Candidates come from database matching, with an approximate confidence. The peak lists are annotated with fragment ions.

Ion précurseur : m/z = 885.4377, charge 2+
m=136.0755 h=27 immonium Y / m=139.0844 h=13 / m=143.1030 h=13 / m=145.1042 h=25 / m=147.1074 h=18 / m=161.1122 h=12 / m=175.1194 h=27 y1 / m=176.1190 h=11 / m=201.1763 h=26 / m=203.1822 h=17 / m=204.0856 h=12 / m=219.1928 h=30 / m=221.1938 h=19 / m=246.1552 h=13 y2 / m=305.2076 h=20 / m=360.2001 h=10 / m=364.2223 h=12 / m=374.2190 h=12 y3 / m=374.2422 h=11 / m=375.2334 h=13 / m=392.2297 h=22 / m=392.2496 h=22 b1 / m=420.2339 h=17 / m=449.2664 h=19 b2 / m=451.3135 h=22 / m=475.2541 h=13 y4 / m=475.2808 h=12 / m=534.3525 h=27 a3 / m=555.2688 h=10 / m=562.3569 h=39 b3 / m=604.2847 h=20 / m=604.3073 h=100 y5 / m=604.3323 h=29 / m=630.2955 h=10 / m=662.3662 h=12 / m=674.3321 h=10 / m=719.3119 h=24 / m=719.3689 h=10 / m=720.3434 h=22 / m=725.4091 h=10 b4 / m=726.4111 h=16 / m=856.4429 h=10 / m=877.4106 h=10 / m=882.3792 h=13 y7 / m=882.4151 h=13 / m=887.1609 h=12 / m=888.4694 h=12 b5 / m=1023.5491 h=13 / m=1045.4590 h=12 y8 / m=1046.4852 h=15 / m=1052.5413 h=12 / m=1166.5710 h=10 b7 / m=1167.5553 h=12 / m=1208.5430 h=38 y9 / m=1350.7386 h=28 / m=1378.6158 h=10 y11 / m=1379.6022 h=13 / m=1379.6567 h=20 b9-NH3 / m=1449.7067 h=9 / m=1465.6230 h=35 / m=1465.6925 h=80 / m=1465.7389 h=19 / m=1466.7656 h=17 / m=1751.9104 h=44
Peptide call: [+304.2054]-SGIYYYN[+0.9840]ETQAR (98%)
Modifications: an iTRAQ 8-plex tag on the N-terminus and deamidation on N7
Molecular formula: C72[13C]7H116N19[15N]O26
Mass error: +1.9 ppm
Intensity explained: 34%
Bonds covered: 10 of 11
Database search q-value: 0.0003
Organism: Arachis hypogaea

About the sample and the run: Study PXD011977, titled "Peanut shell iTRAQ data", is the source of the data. Material from Arachis hypogaea was analysed. The sample: run type: fraction series; material: shell; extract: high-pH reversed-phase peptide fraction; itraq channels: mixed treatment conditions. Digested with trypsin. Instrument for these spectra: TripleTOF 5600.